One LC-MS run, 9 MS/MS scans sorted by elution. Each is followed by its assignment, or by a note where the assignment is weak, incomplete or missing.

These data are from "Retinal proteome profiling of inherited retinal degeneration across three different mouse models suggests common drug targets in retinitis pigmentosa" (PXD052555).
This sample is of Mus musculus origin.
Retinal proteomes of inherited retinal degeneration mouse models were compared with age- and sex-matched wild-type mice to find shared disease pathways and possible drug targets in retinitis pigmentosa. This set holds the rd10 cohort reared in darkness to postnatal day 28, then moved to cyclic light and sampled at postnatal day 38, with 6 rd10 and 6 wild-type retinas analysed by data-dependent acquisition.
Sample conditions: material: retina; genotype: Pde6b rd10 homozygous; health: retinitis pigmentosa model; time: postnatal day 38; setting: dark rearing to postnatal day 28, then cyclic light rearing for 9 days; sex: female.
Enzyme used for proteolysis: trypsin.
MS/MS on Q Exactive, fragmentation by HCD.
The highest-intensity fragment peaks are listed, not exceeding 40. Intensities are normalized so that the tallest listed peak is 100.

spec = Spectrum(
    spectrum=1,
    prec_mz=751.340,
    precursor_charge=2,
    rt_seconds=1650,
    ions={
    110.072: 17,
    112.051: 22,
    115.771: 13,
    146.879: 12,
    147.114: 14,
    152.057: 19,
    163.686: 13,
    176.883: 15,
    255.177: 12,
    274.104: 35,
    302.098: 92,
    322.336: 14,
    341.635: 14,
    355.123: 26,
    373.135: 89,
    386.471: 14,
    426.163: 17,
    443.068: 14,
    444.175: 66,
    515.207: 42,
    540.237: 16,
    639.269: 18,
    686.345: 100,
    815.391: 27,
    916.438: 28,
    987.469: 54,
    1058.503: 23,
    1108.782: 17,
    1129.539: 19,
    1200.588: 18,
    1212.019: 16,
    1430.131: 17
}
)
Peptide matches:
* [+57.0215]-DEAAAATEPGAGAADK, low
* D[+57.0215]EAAAATEPGAGAADK, very low
* DE[+57.0215]AAAATEPGAGAADK, very low
Measured neutral mass: 1500.665 Da
Assigned peaks, taking the likeliest candidate: y(1) (147.114), a(2) (274.104), b(2) (302.098), b(3)-H2O (355.123), b(3) (373.135), b(4)-H2O (426.163), b(4) (444.175), b(5) (515.207), y(8) (686.345), y(9) (815.391), y(10) (916.438), y(11) (987.469), y(12) (1058.503), y(13) (1129.539), y(14) (1200.588)

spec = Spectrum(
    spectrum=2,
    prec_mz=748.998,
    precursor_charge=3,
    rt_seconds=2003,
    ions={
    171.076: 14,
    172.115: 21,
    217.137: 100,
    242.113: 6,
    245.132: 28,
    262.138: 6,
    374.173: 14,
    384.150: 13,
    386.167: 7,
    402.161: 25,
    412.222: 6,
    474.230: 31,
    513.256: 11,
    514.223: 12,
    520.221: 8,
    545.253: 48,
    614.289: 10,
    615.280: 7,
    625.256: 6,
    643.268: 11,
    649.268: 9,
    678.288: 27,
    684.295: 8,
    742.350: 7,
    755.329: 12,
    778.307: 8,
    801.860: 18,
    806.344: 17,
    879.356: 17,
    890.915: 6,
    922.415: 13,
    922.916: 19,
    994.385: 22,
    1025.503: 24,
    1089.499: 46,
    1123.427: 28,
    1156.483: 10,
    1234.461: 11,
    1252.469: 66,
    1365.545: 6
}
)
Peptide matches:
* GDTGAP[+15.9949]GAP[+15.9949]GSQGAP[+15.9949]GLQGM[+15.9949]P[+15.9949]GER, low
Measured neutral mass: 2243.972 Da
Assigned peaks: internal GAP[+15.9949] (242.113), b(5)-H2O (384.150), internal P[+15.9949]GSQ (386.167), b(5) (402.161), internal P[+15.9949]GLQ (412.222), y(4) (474.230), y(10)-CH4SO^2 (513.256), internal P[+15.9949]GSQGA (514.223), y(10)^2 (545.253), y(6)-CH4SO (614.289), b(8)-H2O (625.256), b(8) (643.268), y(6) (678.288), y(7)-CH4SO (742.350), y(16)^2 (801.860), y(7) (806.344), y(19)^2 (922.415), y(19)^2 iso1 (922.916), y(10)-CH4SO (1025.503), y(10) (1089.499), b(14) (1156.483)

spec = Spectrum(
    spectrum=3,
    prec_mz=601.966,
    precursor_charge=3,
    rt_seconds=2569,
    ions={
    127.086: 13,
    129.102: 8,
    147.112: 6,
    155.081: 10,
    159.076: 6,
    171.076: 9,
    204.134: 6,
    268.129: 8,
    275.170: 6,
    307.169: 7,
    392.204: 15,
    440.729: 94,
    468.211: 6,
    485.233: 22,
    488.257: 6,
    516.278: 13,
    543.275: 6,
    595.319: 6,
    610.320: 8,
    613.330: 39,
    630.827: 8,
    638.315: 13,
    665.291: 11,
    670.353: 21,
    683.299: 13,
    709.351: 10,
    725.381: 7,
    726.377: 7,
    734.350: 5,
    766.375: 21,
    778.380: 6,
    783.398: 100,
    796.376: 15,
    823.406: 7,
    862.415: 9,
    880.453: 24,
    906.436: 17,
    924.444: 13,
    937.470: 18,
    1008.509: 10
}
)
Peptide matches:
* TGPP[+15.9949]GP[+15.9949]SGIAGPP[+15.9949]GPP[+15.9949]GAAGK, very low
* TGP[+15.9949]P[+15.9949]GPSGIAGPP[+15.9949]GPP[+15.9949]GAAGK, very low
Measured neutral mass: 1802.876 Da
Assigned peaks, taking the likeliest candidate: internal GP-CO (127.086), y(1)-H2O (129.102), y(1) (147.112), internal GP (155.081), b(2) (159.076), internal P[+15.9949]G (171.076), y(2) (204.134), internal GPP[+15.9949] (268.129), y(3) (275.170), y(7)^2 (307.169), y(9)^2 (392.204), y(10)^2 (440.729), internal PP[+15.9949]GP[+15.9949]S (468.211), y(6) (516.278), y(7) (613.330), b(8)-H2O (665.291), y(8) (670.353), b(8) (683.299), y(17)-H2O^2 (709.351), y(9)-NH3 (766.375), b(9)-H2O (778.380), y(9) (783.398), b(9) (796.376), y(19)^2 (823.406), y(10) (880.453), b(11)-H2O (906.436), b(11) (924.444), y(11) (937.470), y(12) (1008.509)

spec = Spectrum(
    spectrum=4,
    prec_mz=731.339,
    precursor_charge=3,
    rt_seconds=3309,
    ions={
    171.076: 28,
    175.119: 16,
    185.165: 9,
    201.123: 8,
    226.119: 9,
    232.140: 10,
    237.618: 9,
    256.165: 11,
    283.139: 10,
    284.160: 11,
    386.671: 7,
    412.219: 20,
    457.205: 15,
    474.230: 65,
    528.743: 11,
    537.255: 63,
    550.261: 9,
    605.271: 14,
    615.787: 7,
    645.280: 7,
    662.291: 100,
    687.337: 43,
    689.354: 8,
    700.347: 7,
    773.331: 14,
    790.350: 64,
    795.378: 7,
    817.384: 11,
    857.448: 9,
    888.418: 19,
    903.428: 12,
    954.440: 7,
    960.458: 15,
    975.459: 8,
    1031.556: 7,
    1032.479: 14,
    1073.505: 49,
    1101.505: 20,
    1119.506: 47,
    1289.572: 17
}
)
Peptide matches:
* GPAGPP[+15.9949]GPP[+15.9949]GASGSP[+15.9949]GLQGMP[+15.9949]GER, moderate
Measured neutral mass: 2190.995 Da
Assigned peaks: internal P[+15.9949]G (171.076), y(1) (175.119), b(3) (226.119), y(4)^2 (237.618), b(4) (283.139), internal P[+15.9949]GL (284.160), y(7)-H2O^2 (386.671), internal P[+15.9949]GLQ (412.219), y(4)-NH3 (457.205), y(4) (474.230), y(10)-NH3^2 (528.743), y(10)^2 (537.255), b(7) (550.261), y(5) (605.271), y(6) (662.291), y(7)-NH3 (773.331), y(7) (790.350), b(10) (817.384), b(11) (888.418), y(8) (903.428), y(9) (960.458), b(12) (975.459), b(13) (1032.479), y(10) (1073.505), b(14)-H2O (1101.505), b(14) (1119.506), b(16) (1289.572)

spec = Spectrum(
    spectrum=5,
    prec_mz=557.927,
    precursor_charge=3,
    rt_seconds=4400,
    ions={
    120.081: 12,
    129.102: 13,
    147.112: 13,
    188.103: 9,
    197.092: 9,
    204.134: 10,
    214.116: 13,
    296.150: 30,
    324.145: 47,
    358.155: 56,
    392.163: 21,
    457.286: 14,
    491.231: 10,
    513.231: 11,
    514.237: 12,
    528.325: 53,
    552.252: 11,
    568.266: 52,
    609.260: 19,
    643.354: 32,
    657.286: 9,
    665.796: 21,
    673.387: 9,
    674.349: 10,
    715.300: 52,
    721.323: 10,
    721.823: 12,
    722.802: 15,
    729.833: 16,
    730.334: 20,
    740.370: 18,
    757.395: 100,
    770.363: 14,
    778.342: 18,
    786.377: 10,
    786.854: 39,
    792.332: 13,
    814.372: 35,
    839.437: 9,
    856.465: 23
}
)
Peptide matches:
* VNQIGSVTESLQAC[+57.0215]K with a calcium ion in place of two protons (+37.947 Da); the site is not settled, very low
* VNQIGSVTESIQAC[+57.0215]K and a calcium ion in place of two protons (+37.947 Da), position not fixed by the fragments, very low
Measured neutral mass: 1670.759 Da
Assigned peaks, taking the likeliest candidate: y(1)-H2O (129.102), y(1) (147.112), b(2)-NH3 (197.092), b(2) (214.116), precursor-NH3^3 (552.252), y(11)^2 (609.260), y(12)-NH3^2 (657.286), y(12)^2 (665.796), y(13)-NH3^2 (721.323), y(13)-NH3^2 iso1 (721.823), y(13)^2 (729.833), y(13)^2 iso1 (730.334), y(14)-NH3^2 (778.342), y(14)^2 (786.854)

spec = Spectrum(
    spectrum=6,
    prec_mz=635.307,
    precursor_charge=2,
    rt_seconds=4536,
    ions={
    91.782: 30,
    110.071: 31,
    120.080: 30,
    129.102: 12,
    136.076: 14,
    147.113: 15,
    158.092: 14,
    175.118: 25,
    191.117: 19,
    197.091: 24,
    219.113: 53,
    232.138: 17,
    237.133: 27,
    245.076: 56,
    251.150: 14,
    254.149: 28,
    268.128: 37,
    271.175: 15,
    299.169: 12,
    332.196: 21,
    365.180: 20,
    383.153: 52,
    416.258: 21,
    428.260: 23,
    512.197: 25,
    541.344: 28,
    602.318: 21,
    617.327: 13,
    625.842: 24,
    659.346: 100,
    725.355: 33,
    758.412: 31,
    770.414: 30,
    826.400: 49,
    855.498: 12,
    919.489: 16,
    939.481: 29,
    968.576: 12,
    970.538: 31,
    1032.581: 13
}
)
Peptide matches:
* VN[-17.0265]ADEVGGEALGR, moderate
Measured neutral mass: 1268.599 Da
Assigned peaks: y(1)-NH3 (158.092), y(1) (175.118), b(2) (197.091), y(2) (232.138), b(3) (268.128), b(4) (383.153), y(4) (416.258), b(5) (512.197), y(6) (602.318), y(7) (659.346), y(8) (758.412)

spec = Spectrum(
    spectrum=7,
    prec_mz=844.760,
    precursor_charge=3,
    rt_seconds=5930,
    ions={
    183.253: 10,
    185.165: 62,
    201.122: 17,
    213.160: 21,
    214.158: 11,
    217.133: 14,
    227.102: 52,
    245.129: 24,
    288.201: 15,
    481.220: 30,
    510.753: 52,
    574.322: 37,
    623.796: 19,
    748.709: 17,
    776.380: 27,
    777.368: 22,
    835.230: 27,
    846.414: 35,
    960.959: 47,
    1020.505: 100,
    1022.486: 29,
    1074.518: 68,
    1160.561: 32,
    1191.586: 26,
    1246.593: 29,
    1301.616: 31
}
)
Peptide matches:
* VIPSQEHLDGPLPEPFSN[+0.9840]GEIQK, low
Measured neutral mass: 2531.258 Da
Assigned peaks: a(2) (185.165), b(2) (213.160), internal PF-CO (217.133), internal PE (227.102), internal PF (245.129), y(9)^2 (510.753), y(5) (574.322), y(11)^2 (623.796), y(7) (776.380), y(9) (1020.505), y(21)^2 (1160.561), y(11) (1246.593)

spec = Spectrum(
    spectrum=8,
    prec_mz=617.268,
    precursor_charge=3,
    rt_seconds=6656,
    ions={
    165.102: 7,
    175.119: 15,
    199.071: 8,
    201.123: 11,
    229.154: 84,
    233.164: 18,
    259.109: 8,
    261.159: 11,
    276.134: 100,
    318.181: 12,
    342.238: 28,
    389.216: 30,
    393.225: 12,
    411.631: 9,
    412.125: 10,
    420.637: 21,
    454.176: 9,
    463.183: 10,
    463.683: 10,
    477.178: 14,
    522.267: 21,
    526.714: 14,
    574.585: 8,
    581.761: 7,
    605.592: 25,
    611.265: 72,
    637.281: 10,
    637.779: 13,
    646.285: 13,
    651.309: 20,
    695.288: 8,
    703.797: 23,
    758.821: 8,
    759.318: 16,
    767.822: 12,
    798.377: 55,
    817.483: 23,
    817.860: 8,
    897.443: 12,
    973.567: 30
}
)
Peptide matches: unknown
Measured neutral mass: 1848.782 Da

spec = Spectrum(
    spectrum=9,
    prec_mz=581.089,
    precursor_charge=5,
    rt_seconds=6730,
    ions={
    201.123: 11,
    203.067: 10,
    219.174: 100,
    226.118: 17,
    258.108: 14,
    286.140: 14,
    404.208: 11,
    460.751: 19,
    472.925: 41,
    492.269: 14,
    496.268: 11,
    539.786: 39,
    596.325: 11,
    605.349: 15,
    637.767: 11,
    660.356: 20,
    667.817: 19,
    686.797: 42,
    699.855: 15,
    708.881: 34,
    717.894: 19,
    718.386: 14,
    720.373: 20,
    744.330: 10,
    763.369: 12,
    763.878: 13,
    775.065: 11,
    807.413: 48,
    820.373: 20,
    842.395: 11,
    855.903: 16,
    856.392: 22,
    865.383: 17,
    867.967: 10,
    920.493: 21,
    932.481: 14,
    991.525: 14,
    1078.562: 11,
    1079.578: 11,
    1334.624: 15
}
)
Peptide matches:
* VADALANAAGHLDDLPGALSALSDLHAHK with a calcium ion in place of two protons (+37.947 Da); the site is not settled, low
Measured neutral mass: 2900.409 Da
Assigned peaks: internal LS (201.123), internal SD (203.067), internal PGA (226.118), internal ADA (258.108), b(3) (286.140), y(7)^2 (404.208), y(8)^2 (460.751), y(14)^3 (472.925), y(4) (492.269), y(9)^2 (496.268), y(10)^2 (539.786), y(11)^2 (596.325), y(5) (605.349), y(13)^2 (660.356), b(14)^2 (686.797), y(14)^2 (708.881), y(6) (720.373), y(7) (807.413), b(17)^2 (820.373), b(18)^2 (855.903), y(8) (920.493), y(9) (991.525), y(10) (1078.562)